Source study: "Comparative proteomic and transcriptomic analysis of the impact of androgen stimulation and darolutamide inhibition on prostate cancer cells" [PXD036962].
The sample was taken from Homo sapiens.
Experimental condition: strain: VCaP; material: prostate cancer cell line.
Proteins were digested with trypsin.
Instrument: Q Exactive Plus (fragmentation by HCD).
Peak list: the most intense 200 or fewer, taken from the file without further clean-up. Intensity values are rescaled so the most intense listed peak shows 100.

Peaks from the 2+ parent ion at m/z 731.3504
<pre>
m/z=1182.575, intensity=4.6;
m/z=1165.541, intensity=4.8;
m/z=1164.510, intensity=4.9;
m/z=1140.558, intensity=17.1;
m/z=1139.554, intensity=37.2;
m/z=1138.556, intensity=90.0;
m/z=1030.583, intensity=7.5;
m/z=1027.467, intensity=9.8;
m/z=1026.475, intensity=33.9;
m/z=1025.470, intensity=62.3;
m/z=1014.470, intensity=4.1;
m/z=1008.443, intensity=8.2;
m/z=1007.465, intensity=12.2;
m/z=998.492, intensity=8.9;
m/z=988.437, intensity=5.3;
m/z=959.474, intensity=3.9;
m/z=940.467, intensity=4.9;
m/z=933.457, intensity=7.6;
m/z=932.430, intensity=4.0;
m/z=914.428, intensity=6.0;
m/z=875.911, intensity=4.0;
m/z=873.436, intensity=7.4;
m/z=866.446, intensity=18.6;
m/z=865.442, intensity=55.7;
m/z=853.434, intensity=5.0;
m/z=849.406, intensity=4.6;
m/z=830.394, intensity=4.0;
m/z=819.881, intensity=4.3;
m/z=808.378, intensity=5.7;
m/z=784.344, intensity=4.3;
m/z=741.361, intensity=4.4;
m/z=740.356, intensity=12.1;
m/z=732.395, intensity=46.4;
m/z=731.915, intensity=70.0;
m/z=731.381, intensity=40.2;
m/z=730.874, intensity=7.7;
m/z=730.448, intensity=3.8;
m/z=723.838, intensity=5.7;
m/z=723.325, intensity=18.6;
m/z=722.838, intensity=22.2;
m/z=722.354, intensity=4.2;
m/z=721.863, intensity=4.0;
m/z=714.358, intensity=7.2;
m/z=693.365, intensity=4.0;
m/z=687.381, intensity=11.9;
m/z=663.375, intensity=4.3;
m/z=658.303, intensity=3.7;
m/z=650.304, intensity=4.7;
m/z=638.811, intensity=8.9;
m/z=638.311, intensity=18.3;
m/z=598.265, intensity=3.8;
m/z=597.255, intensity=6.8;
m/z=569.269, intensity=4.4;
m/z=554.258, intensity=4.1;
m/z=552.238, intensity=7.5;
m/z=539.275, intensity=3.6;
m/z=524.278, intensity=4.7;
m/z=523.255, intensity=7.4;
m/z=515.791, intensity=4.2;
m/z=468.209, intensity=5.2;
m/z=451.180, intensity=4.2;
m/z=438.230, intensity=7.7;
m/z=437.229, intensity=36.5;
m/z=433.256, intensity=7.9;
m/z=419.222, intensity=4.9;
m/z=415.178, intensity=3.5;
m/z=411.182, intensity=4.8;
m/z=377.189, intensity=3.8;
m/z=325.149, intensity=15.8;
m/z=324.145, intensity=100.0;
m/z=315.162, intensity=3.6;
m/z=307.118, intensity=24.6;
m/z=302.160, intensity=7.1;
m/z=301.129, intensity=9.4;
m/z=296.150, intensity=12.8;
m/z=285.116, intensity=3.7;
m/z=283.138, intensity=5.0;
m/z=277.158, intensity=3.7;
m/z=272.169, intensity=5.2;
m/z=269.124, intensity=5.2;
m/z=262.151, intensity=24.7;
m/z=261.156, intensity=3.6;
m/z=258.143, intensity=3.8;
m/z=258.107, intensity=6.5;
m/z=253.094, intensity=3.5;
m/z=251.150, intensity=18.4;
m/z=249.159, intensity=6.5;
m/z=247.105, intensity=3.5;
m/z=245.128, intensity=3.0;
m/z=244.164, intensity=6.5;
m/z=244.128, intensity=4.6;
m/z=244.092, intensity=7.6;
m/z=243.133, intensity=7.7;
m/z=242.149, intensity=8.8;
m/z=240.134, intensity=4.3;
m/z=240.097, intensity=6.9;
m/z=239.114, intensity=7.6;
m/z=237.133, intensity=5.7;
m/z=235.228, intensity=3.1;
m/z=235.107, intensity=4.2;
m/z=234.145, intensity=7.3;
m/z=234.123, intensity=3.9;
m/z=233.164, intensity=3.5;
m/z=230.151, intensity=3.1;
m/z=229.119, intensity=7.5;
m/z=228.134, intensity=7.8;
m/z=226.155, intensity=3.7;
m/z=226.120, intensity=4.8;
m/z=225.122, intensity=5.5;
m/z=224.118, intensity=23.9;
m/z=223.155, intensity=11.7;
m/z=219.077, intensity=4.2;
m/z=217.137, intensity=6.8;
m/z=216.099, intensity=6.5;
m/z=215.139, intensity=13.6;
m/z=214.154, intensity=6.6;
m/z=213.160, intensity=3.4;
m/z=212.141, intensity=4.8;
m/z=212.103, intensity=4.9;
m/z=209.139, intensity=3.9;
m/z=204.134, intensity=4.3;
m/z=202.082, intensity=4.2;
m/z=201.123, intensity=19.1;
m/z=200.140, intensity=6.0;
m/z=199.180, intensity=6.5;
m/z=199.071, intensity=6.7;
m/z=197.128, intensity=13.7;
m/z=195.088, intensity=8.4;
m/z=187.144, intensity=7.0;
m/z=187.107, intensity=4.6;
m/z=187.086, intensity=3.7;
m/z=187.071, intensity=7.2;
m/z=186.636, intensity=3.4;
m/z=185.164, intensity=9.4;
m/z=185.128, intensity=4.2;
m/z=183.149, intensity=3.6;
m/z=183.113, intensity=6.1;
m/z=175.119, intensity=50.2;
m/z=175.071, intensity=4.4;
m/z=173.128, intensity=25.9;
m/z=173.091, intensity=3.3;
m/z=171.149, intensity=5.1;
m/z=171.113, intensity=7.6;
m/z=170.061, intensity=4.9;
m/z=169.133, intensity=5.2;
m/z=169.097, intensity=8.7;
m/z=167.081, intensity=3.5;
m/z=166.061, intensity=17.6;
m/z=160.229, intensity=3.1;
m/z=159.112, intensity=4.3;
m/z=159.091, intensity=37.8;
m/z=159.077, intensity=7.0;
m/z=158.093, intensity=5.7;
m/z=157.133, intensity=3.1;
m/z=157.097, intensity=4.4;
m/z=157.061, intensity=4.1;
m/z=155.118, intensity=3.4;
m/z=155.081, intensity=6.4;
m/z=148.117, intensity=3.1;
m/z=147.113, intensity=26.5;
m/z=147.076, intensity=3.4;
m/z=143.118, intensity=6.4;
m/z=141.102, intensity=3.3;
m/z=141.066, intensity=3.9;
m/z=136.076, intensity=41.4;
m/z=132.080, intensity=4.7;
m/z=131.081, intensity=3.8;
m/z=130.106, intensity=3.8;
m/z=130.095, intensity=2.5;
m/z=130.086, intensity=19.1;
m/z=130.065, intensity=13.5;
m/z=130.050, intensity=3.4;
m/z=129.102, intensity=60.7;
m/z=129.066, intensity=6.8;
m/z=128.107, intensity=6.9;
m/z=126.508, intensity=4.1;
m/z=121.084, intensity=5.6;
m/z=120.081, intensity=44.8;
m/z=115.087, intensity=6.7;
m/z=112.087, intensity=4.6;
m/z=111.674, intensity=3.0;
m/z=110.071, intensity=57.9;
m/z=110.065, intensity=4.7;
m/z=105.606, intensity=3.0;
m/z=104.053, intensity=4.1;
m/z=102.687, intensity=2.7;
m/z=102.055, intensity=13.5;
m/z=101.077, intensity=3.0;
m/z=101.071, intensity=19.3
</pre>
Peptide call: WHLC[+57.0215]PTLYESR
Estimated probability: 99%
Also possible: none
Elemental formula: C66H96N18O18S | Calculated monoisotopic mass: 1460.6871 Da | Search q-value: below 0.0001 | Protein match: UPF0696 protein C11orf68 (C11orf68, Q9H3H3) | Protein positions: 260-270 | Protein's organism: Homo sapiens | Measured neutral mass: 1460.686 Da | Stretches of unproven order: P5-L7, Y8-E9
Fragment matches:
ion	m/z
imm E	102.055
imm H	110.071
imm R-17	112.087
imm Y	136.076
y1-17	158.093
imm W	159.091
y1	175.119
int TL-28	187.144
int TL-18	197.128
int TL	215.139
int HL-28	223.155
int HL	251.150
y2	262.151
a2	296.150
b2	324.145
b2 iso1	325.149
int HLC[+57.0215]	411.182
b3-18	419.222
b3	437.229
b3 iso1	438.230
y4	554.258
a4	569.269
b4	597.255
y10^2	638.311
y10^2 iso1	638.811
parent-17^2	722.838
y7	865.442
y7 iso1	866.446
y8-18	1007.465
y8-17	1008.443
y8	1025.470
y8 iso1	1026.475
y9	1138.556
y9 iso1	1139.554
y9 iso2	1140.558